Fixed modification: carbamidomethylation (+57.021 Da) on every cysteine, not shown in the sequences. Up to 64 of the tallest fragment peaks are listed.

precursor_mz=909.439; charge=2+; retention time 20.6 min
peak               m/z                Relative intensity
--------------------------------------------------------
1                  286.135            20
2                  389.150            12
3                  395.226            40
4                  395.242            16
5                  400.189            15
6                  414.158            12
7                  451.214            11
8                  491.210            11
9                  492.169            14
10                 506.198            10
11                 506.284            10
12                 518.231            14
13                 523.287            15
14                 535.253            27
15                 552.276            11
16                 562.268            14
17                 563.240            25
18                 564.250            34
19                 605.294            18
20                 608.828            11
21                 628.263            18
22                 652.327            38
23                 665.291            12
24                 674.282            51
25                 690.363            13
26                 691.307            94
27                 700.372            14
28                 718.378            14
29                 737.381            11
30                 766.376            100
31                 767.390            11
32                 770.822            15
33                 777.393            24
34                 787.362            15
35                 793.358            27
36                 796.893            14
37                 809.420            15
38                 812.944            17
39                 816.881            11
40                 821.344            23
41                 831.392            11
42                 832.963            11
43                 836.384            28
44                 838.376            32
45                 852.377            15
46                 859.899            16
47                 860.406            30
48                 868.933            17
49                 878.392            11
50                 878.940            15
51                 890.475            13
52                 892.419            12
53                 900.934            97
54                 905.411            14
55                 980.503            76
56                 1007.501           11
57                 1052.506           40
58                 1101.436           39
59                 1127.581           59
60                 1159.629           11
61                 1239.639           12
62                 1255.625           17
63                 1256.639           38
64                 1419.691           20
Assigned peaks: 395.226: y3+ | 523.287: y4+ | 652.327: y5+ | 766.376: y6+ | 980.503: y8+ | 1127.581: y9+ | 1255.625: y10+ | 831.392: y13++ | 859.899: y14++ | 286.135: b3+ | 400.189: b4+ | 563.240: b5+ | 691.307: b6+ | 838.376: b7+ | 1052.506: b9+ | 674.282: b6-NH3+ | 821.344: b7-NH3+ | 535.253: a5+ | 900.934: prec-NH3++ | 860.406: y14++ M+1
Rank 1: VGENYQFTINEQTFK (confidence 99%)
Modified residues: none; Share of listed intensity explained: 54%; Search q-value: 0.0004; Order not fixed by the main ion series: T8-I9, T13-K15

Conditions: Species listed for the study: Pichia kudriavzevii and Pichia kluyveri. Conditions of this sample: material: cells from culture; treatment: mono-culture. Proteolytic enzyme: trypsin. These spectra were measured on timsTOF Pro.